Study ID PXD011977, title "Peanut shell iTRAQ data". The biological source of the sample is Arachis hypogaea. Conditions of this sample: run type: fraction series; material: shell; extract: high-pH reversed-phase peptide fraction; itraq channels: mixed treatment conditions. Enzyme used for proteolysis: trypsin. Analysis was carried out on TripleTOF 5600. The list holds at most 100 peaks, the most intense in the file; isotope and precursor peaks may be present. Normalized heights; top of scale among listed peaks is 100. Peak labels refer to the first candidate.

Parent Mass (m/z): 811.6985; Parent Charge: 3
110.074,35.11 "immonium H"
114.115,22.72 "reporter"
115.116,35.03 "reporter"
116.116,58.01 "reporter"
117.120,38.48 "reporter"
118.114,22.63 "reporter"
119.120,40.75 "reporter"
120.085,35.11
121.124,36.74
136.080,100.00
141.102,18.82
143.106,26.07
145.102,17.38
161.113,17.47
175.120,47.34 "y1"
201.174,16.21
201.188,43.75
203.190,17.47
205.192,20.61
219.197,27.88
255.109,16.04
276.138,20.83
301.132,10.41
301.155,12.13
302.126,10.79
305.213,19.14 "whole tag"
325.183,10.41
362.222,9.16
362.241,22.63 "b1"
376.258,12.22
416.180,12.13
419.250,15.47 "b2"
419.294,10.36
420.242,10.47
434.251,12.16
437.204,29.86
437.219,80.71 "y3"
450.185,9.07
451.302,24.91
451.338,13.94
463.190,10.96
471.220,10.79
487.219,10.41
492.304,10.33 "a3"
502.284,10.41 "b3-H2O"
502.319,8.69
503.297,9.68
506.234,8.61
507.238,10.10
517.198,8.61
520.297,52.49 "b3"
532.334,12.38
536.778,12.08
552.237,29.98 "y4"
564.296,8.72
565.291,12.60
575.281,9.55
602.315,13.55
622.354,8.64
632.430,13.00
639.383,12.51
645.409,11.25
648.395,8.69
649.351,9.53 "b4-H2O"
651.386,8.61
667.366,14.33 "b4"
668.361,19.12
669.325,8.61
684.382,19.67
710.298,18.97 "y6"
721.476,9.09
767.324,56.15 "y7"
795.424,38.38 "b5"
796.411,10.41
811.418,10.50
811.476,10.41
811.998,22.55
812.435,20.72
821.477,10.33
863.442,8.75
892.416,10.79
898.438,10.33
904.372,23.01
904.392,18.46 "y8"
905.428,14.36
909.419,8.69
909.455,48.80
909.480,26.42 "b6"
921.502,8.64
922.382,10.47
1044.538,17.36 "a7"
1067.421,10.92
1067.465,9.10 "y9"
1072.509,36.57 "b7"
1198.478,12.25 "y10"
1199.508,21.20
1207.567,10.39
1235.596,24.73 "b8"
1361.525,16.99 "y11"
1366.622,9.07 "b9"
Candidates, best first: {"[+304.2054]-GGTFQNYYMYHGGTN[+0.9840]FDR": "almost certain, 98%"}
Intensity explained: 43%
Backbone bonds with an ion: 15 of 17
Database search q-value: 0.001
Measured neutral mass: 2432.074 Da
Residues the ladder does not order: G13-T14, F16-D17